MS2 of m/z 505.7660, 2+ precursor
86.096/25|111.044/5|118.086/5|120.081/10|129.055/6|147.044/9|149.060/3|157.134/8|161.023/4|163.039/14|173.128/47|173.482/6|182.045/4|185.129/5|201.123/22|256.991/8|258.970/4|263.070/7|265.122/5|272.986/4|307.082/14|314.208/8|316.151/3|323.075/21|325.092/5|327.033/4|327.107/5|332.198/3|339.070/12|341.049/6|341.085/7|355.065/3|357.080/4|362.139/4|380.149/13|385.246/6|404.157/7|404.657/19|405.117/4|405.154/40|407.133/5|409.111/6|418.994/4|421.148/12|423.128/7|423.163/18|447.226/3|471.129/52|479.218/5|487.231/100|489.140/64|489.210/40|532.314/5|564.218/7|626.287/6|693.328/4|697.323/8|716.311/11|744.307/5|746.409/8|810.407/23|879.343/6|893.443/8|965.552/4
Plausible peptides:
- SILAFVDM(+15.99)V | 99%
Theoretical neutral mass: 1009.5154 Da | Bond coverage: 7 of 8 | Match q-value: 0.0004 | Organism: Homo sapiens | Precursor neutral mass: 1009.517 Da | Residues the ladder does not order: S1-I2
Fragment annotation: y1 = 118.086; y2 = 265.122; y3 = 380.149; y4 = 479.218; y5 = 626.287; y6 = 697.323; y7 = 810.407; b2 = 201.123; b3 = 314.208; b4 = 385.246; b5 = 532.314; b7 = 746.409; b8 = 893.443; y3-CH4SO = 316.151; y3-H2O = 362.139; a2 = 173.128; internal LAF = 332.198; immonium L/I = 86.096; immonium F = 120.081

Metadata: Sample origin: Homo sapiens. No enzymatic digestion preceded the measurement of these peptides. The measurements were made on Orbitrap Fusion.